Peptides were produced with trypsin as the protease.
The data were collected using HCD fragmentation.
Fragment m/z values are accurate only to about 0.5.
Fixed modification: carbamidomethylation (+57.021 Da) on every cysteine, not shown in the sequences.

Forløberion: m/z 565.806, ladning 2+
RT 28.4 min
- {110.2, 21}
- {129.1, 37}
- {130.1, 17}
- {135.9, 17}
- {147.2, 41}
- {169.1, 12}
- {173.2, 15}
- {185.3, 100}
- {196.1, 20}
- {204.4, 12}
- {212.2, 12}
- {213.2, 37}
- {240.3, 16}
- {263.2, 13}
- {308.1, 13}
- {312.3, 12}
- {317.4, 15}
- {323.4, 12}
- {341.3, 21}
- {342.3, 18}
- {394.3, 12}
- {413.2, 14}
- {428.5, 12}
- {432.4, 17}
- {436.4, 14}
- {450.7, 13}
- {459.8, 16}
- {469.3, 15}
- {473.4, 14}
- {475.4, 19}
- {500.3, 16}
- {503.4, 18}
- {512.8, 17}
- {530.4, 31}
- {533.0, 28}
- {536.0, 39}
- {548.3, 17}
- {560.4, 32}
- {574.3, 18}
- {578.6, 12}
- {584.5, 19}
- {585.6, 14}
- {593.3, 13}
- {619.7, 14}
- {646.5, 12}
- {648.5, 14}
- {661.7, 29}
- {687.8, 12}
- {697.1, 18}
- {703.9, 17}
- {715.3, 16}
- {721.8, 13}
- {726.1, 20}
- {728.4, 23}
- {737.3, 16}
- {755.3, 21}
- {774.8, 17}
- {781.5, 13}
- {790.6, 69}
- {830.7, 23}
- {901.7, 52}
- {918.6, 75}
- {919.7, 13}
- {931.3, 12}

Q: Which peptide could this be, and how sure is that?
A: VIQETGADAVK - almost certain

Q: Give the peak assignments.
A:
185.3  a2
918.6  y9
790.6  y8
147.2  y1
213.2  b2
129.1  y1-H2O
560.4  y6
341.3  b3
503.4  y5
432.4  y4
317.4  y3
919.7  y9 isotope